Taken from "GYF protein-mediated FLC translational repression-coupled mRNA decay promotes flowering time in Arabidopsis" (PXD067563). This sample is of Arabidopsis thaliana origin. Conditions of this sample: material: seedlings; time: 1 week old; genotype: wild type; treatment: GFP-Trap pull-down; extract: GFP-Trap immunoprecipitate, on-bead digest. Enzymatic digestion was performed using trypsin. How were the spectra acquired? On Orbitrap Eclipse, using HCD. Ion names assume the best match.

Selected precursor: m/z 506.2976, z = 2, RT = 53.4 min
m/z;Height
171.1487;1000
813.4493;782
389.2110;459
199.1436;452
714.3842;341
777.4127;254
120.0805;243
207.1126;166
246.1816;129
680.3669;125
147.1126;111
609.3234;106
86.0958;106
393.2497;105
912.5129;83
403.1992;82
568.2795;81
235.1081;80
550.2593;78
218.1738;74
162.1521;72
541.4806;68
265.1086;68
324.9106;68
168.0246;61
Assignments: imm(F) at 120.0805, y(1) at 147.1126, a(2) at 171.1487, b(2) at 199.1436, int(SF-CO) at 207.1126, int(SF) at 235.1081, y(2) at 246.1816, y(3) at 393.2497, y(6) at 714.3842, y(7) at 813.4493, y(8) at 912.5129
Peptide matches:
- VVVSSFFVK [99%]
Modifications: none
Calculated monoisotopic mass: 1010.5801 Da
Precursor mass error: +0.6 ppm
Matched intensity: 67%
Cleavages seen: 6 of 8
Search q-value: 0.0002
Precursor neutral mass: 1010.581 Da